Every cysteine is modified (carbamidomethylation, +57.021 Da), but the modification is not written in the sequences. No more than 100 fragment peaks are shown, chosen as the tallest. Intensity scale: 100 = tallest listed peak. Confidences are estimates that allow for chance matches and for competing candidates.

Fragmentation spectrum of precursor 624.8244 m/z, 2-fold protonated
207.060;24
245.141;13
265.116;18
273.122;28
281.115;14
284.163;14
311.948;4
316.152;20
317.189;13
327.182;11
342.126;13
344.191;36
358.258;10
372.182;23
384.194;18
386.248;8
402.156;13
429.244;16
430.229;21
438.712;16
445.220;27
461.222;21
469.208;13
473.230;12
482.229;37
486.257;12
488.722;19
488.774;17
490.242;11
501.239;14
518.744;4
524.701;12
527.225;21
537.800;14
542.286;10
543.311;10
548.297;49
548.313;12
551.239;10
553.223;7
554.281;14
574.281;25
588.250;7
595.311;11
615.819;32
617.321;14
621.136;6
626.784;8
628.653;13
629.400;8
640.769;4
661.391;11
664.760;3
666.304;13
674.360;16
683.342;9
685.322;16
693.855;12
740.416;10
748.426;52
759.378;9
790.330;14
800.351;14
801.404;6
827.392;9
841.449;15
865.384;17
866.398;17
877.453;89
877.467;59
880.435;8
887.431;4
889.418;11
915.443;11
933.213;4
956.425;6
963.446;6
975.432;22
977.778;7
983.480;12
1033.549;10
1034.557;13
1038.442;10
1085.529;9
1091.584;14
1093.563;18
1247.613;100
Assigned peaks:
ion	m/z
y5	548.297
y6 +L	661.391
y7 +S	748.426
y8 +E	877.467
y9^2+ +V	488.774
y10 +G	1033.549
b4	273.122
b5 +V	372.182
b6 +E	501.239
y4-H2O	429.244
y4-NH3	430.229
b8-H2O	683.342
b11-H2O	983.480
b12-NH3	1085.529
p-H2O^2+	615.819
internal-VES	316.152
Best match: TGGGVESLTQATK (prob. 0.99)
Calculated monoisotopic mass: 1247.6357 Da; Precursor mass error: -1.2 ppm; Intensity explained: 26%; Bonds covered: 6 of 12; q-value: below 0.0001; Source protein: Efflux pump membrane transporter (BruAb1_0318, Q57F66); Location: 685-697; Protein's organism: Brucella abortus; Order not fixed by the main ion series: T1-G3, T9-K13

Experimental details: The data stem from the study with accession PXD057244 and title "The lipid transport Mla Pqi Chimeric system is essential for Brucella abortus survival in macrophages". This one is from Brucella abortus. Recorded for this sample: material: cell lysate; extract: Strep-tag affinity pull-down of MpcA (MagStrep XT beads). The digest was prepared with trypsin. The mass spectrometer was timsTOF Pro.